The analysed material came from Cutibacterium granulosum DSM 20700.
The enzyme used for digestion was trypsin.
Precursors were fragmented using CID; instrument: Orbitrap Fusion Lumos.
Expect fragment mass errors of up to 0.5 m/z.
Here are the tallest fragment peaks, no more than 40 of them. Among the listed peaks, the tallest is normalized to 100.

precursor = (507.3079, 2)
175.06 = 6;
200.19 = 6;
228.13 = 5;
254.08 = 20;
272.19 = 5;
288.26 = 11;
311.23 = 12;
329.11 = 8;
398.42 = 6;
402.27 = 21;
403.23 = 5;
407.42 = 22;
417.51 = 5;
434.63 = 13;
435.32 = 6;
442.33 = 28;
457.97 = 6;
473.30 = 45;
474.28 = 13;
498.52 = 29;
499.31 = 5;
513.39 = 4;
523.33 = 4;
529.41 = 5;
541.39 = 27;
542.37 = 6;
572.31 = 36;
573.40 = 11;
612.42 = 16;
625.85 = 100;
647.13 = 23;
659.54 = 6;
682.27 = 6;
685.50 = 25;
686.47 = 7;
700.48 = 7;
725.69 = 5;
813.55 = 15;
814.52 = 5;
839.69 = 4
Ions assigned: y1 at 175.06, y2 at 288.26, y3 at 402.27, y4 at 473.30, y5 at 572.31, y6 at 685.50, y7 at 813.55, y7^2 at 407.42, y8^2 at 457.97, b3 at 329.11, b4 at 442.33, b5 at 541.39, b6 at 612.42, b8 at 839.69, b3-18 at 311.23, b5-18 at 523.33, a5 at 513.39, parent-18^2 at 498.52, y3 isotope at 403.23, y4 isotope at 474.28, b5 isotope at 542.37, y5 isotope at 573.40, y6 isotope at 686.47, y7 isotope at 814.52
Putative peptide: VTQLVANLR, 0.99
PTMs: none
Molecular formula: C44H80N14O13
Calculated mass: 1012.6029 Da
Mass error: -1.7 ppm
Intensity explained: 62%
Precursor neutral mass: 1012.601 Da
Termini: one end was not made by the enzyme